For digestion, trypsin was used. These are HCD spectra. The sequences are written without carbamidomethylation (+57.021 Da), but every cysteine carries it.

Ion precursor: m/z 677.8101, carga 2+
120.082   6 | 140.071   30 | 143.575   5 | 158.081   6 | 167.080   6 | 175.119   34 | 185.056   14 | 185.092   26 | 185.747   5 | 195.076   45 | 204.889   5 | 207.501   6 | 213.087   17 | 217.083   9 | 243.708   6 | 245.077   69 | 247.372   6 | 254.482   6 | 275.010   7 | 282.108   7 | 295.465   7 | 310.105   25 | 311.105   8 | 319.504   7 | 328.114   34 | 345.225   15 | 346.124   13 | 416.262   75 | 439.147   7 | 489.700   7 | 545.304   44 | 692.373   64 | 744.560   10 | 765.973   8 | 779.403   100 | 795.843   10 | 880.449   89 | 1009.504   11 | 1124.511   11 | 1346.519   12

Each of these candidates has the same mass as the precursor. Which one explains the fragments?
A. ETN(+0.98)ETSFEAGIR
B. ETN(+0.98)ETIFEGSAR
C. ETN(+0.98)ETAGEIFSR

A fits best. Matched b and y ions stand at 10 for A, 6 for B and 6 for C.

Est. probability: 99%
Annotation: 120.082 = F immonium, 175.119 = y1, 213.087 = b2-H2O, 217.083 = internal TN(+0.98), 245.077 = internal N(+0.98)E, 328.114 = b3-H2O, 345.225 = y3, 346.124 = b3, 416.262 = y4, 545.304 = y5, 692.373 = y6, 779.403 = y7, 880.449 = y8, 1009.504 = y9, 1124.511 = y10